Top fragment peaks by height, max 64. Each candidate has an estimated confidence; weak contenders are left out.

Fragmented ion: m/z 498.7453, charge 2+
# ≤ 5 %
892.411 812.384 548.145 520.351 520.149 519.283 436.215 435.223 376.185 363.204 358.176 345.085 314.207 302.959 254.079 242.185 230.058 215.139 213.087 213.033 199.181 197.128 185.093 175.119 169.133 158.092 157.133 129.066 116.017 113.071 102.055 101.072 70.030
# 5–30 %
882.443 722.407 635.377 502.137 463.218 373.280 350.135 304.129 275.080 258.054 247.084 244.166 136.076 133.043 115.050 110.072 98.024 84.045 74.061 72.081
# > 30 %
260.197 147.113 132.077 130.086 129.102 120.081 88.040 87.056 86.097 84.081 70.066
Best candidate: [Carbamyl]-AC[Carbamidomethyl]SDFLIK (99%)
Mods: carbamylation on the N-terminus and carbamidomethylation on C2
Theoretical neutral mass: 995.4746 Da
Share of listed intensity explained: 64%
Bond coverage: 7 of 7
Stretches of unproven order: none
Peak assignments:
84.081 imm. K-NH3
86.097 imm. L/I
87.056 a1
88.040 imm. D
115.050 b1
120.081 imm. F
129.102 y1-H2O
130.086 y1-NH3
133.043 imm. C(cam)
147.113 y1
242.185 y2-H2O
247.084 a2
260.197 y2
275.080 b2
350.135 int. SDF
373.280 y3
376.185 int. DFL
463.218 int. SDFL
520.351 y4
635.377 y5
722.407 y6
882.443 y7

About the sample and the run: Sample source (organism): Homo sapiens. Proteins were subjected to digestion with trypsin. Method used for fragmentation: HCD.